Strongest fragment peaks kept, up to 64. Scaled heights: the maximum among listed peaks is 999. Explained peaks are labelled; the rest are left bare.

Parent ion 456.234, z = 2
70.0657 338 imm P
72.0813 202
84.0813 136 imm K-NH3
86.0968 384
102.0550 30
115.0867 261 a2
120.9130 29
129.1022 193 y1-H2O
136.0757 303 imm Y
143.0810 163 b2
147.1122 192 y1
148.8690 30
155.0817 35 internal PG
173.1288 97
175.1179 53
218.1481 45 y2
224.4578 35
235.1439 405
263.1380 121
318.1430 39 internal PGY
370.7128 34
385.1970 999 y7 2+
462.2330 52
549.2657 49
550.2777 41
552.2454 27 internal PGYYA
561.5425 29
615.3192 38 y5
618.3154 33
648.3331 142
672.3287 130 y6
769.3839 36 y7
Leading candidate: AAPGYYAAK
Assignment confidence: 0.95
Chemical formula: C43H62N10O12
Intensity explained: 62%
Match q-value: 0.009
Precursor neutral mass: 910.453 Da

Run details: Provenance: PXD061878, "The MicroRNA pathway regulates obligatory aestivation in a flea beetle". The sample was prepared from Psylliodes chrysocephalus. Sample conditions: material: whole body, adult females (pool of 4). Protein cleavage by trypsin. Mass spectrometer: Q Exactive. Fragmentation method: HCD.